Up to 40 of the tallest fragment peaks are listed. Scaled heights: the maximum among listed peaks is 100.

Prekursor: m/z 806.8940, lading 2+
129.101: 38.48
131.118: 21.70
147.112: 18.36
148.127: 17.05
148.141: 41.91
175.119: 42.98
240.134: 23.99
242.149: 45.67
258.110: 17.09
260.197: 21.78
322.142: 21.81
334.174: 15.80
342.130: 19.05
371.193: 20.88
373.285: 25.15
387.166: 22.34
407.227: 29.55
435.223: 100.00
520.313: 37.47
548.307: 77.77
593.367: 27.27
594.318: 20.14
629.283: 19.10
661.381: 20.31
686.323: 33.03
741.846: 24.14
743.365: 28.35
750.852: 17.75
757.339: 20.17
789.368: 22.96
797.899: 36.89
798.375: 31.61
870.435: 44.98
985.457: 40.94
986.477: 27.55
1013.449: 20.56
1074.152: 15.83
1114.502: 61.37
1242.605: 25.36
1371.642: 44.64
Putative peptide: LQEKEDLQELN[Ammonia-loss]DR [favoured]
Neutral mass: 1611.773 Da
Assignments:
y9	1114.502
b2	242.149
y7	870.435
y11	1371.642
y1	175.119
y8	985.457
prec-H2O++	797.899
y11++	686.323
prec-NH3++	798.375
b6	743.365
y10	1242.605
y12-NH3++	741.846
y3	387.166
b3	371.193
y6	757.339
y5	629.283
int QE	258.110

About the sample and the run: The material is from Homo sapiens. Sample details: strain: HaCaT; material: keratinocyte cell lysate; medium: DMEM with 10% fetal bovine serum. Digestion was done with trypsin. Instrument: Orbitrap Fusion; fragmentation: HCD.